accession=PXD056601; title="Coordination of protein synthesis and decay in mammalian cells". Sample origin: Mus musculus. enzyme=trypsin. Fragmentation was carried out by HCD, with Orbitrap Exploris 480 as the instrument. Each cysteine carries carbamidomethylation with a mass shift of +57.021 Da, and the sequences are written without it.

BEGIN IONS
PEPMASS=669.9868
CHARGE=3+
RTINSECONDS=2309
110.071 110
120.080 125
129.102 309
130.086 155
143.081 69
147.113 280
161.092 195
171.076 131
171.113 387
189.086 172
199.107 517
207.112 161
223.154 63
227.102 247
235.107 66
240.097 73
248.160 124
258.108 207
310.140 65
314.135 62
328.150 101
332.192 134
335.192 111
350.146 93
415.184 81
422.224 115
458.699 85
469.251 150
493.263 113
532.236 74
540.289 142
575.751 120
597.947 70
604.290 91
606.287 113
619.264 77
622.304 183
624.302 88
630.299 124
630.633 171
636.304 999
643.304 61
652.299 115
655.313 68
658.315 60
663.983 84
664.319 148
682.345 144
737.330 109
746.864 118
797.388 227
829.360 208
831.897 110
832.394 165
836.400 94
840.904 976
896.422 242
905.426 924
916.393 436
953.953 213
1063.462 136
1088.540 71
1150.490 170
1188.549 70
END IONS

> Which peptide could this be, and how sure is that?
TPESTENRKEVDEASSTK, 99%

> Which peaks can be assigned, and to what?
636.30 is y17+++ | 840.90 is y15++ | 905.43 is y16++ | 199.11 is b2 | 171.11 is a2 | 129.10 is y1-H2O | 147.11 is y1 | 227.10 is internal PE | 896.42 is y16-H2O++ | 797.39 is y14++ | 953.95 is y17++ | 622.30 is y6 | 832.39 is y15-NH3++ | 130.09 is y1-NH3 | 664.32 is precursor-H2O+++ isotope | 682.35 is y12++ | 248.16 is y2 | 746.86 is y13++ | 422.22 is y4 | 493.26 is y5 | 335.19 is y3 | 831.90 is y15-H2O++ | 737.33 is y7 | 328.15 is b3 | 836.40 is y8 | 604.29 is y6-H2O | 663.98 is precursor-H2O+++ | 415.18 is b4 | 310.14 is b3-H2O | 314.14 is internal PES
Looks chimeric with: TSSFSCEAHNAK (2+), giving 189.09 is b2 | 332.19 is y3 | 469.25 is y4 | 540.29 is y5 | 829.36 is y7 | 916.39 is y8 | 1063.46 is y9 | 1150.49 is y10